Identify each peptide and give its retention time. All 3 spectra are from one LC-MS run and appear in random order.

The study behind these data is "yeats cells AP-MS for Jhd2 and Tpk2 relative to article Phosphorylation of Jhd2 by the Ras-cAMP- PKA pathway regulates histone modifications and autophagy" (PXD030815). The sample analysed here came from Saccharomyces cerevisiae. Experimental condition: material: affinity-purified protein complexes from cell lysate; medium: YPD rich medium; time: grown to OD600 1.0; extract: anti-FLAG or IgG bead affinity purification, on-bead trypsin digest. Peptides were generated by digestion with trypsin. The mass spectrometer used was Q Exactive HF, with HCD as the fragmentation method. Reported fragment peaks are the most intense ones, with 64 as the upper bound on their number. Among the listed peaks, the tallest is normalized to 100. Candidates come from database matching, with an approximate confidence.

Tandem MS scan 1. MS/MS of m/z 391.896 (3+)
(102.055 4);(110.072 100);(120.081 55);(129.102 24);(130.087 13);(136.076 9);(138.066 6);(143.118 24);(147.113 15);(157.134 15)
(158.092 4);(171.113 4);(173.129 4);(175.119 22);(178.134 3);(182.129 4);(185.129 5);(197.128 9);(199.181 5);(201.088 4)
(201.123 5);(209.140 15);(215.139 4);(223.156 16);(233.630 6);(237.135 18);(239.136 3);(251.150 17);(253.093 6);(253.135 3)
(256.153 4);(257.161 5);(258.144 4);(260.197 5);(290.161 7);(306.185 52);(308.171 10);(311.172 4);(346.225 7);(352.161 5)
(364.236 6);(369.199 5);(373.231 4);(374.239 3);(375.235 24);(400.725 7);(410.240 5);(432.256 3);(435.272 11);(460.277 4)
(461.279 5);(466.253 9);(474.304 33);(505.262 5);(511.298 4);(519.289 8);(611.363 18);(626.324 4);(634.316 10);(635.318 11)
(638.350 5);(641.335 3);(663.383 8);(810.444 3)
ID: HLLAIDHVQK, 99%
Annotation:
(102.055 4) (unassigned);(110.072 100) (imm. H);(120.081 55) (unassigned);(129.102 24) (y1-H2O);(130.087 13) (y1-NH3);(136.076 9) (unassigned);(138.066 6) (unassigned);(143.118 24) (unassigned);(147.113 15) (y1);(157.134 15) (unassigned)
(158.092 4) (unassigned);(171.113 4) (unassigned);(173.129 4) (unassigned);(175.119 22) (unassigned);(178.134 3) (unassigned);(182.129 4) (unassigned);(185.129 5) (unassigned);(197.128 9) (unassigned);(199.181 5) (unassigned);(201.088 4) (unassigned)
(201.123 5) (unassigned);(209.140 15) (unassigned);(215.139 4) (unassigned);(223.156 16) (a2);(233.630 6) (unassigned);(237.135 18) (unassigned);(239.136 3) (unassigned);(251.150 17) (b2);(253.093 6) (unassigned);(253.135 3) (unassigned)
(256.153 4) (y4++);(257.161 5) (y2-H2O);(258.144 4) (y2-NH3);(260.197 5) (unassigned);(290.161 7) (unassigned);(306.185 52) (unassigned);(308.171 10) (unassigned);(311.172 4) (unassigned);(346.225 7) (b3-H2O);(352.161 5) (internal DHV)
(364.236 6) (b3);(369.199 5) (unassigned);(373.231 4) (unassigned);(374.239 3) (y3);(375.235 24) (unassigned);(400.725 7) (b7++);(410.240 5) (unassigned);(432.256 3) (unassigned);(435.272 11) (b4);(460.277 4) (unassigned)
(461.279 5) (unassigned);(466.253 9) (unassigned);(474.304 33) (unassigned);(505.262 5) (unassigned);(511.298 4) (y4);(519.289 8) (unassigned);(611.363 18) (unassigned);(626.324 4) (y5);(634.316 10) (unassigned);(635.318 11) (unassigned)
(638.350 5) (unassigned);(641.335 3) (unassigned);(663.383 8) (b6);(810.444 3) (y7)
Eluted at 11.5 min

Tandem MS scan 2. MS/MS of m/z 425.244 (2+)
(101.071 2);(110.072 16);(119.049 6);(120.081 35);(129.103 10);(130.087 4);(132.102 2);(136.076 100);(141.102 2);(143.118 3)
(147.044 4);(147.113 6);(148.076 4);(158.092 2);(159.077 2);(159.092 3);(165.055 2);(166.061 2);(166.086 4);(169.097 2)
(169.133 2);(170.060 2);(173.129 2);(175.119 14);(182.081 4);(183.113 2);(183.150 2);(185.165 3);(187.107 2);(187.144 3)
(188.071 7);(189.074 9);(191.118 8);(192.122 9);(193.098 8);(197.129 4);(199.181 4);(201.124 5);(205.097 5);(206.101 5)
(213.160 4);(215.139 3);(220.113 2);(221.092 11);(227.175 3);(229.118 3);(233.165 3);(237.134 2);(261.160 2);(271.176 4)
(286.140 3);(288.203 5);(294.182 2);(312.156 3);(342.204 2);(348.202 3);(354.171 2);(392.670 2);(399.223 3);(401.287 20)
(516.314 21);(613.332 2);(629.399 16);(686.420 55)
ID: YGLDLIR, 99%
Annotation:
(101.071 2) (unassigned);(110.072 16) (unassigned);(119.049 6) (unassigned);(120.081 35) (unassigned);(129.103 10) (unassigned);(130.087 4) (unassigned);(132.102 2) (unassigned);(136.076 100) (imm. Y);(141.102 2) (unassigned);(143.118 3) (unassigned)
(147.044 4) (unassigned);(147.113 6) (unassigned);(148.076 4) (unassigned);(158.092 2) (y1-NH3);(159.077 2) (unassigned);(159.092 3) (unassigned);(165.055 2) (unassigned);(166.061 2) (unassigned);(166.086 4) (unassigned);(169.097 2) (unassigned)
(169.133 2) (unassigned);(170.060 2) (unassigned);(173.129 2) (unassigned);(175.119 14) (y1);(182.081 4) (unassigned);(183.113 2) (unassigned);(183.150 2) (unassigned);(185.165 3) (unassigned);(187.107 2) (unassigned);(187.144 3) (unassigned)
(188.071 7) (unassigned);(189.074 9) (unassigned);(191.118 8) (unassigned);(192.122 9) (unassigned);(193.098 8) (a2);(197.129 4) (unassigned);(199.181 4) (internal LI-CO);(201.124 5) (internal LD-CO);(205.097 5) (unassigned);(206.101 5) (unassigned)
(213.160 4) (unassigned);(215.139 3) (unassigned);(220.113 2) (unassigned);(221.092 11) (b2);(227.175 3) (internal LI);(229.118 3) (internal LD);(233.165 3) (unassigned);(237.134 2) (unassigned);(261.160 2) (unassigned);(271.176 4) (y2-NH3)
(286.140 3) (internal GLD);(288.203 5) (y2);(294.182 2) (unassigned);(312.156 3) (unassigned);(342.204 2) (internal LDL);(348.202 3) (unassigned);(354.171 2) (unassigned);(392.670 2) (unassigned);(399.223 3) (internal GLDL);(401.287 20) (y3)
(516.314 21) (y4);(613.332 2) (unassigned);(629.399 16) (y5);(686.420 55) (y6)
Eluted at 30.8 min

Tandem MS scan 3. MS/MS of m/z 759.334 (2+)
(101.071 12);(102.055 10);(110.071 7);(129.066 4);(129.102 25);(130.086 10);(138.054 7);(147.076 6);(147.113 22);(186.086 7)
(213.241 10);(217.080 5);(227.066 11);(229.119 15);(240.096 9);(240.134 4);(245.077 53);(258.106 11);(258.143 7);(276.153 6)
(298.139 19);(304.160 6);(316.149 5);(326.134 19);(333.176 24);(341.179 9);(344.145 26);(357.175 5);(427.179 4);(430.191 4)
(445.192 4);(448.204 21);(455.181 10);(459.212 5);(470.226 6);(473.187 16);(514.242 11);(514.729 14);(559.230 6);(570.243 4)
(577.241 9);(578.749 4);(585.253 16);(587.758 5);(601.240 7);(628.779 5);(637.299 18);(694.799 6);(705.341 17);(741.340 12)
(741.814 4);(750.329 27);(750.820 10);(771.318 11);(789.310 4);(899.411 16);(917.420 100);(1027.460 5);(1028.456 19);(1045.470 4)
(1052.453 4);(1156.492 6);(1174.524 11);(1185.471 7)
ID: EDVEQPDKEN[Deamidated]GEK, 99%
Annotation:
(101.071 12) (imm. Q);(102.055 10) (a1);(110.071 7) (unassigned);(129.066 4) (unassigned);(129.102 25) (y1-H2O);(130.086 10) (y1-NH3);(138.054 7) (unassigned);(147.076 6) (unassigned);(147.113 22) (y1);(186.086 7) (unassigned)
(213.241 10) (unassigned);(217.080 5) (a2);(227.066 11) (b2-H2O);(229.119 15) (internal VE);(240.096 9) (internal EQ-H2O);(240.134 4) (unassigned);(245.077 53) (b2);(258.106 11) (internal EQ);(258.143 7) (y2-H2O);(276.153 6) (y2)
(298.139 19) (unassigned);(304.160 6) (unassigned);(316.149 5) (a3);(326.134 19) (b3-H2O);(333.176 24) (y3);(341.179 9) (internal PDK);(344.145 26) (b3);(357.175 5) (internal VEQ);(427.179 4) (unassigned);(430.191 4) (y4-H2O)
(445.192 4) (a4);(448.204 21) (y4);(455.181 10) (b4-H2O);(459.212 5) (y8++);(470.226 6) (internal PDKE);(473.187 16) (b4);(514.242 11) (y9-H2O++);(514.729 14) (y9-NH3++);(559.230 6) (y5-H2O);(570.243 4) (unassigned)
(577.241 9) (y5);(578.749 4) (y10-H2O++);(585.253 16) (internal PDKEN[Deamidated]);(587.758 5) (y10++);(601.240 7) (b5);(628.779 5) (y11-NH3++);(637.299 18) (y11++);(694.799 6) (y12++);(705.341 17) (y6);(741.340 12) (unassigned)
(741.814 4) (unassigned);(750.329 27) (p-H2O++);(750.820 10) (p-NH3++);(771.318 11) (unassigned);(789.310 4) (unassigned);(899.411 16) (y8-H2O);(917.420 100) (y8);(1027.460 5) (y9-H2O);(1028.456 19) (y9-NH3);(1045.470 4) (y9)
(1052.453 4) (b9-H2O);(1156.492 6) (y10-H2O);(1174.524 11) (y10);(1185.471 7) (b10)
Eluted at 8.4 min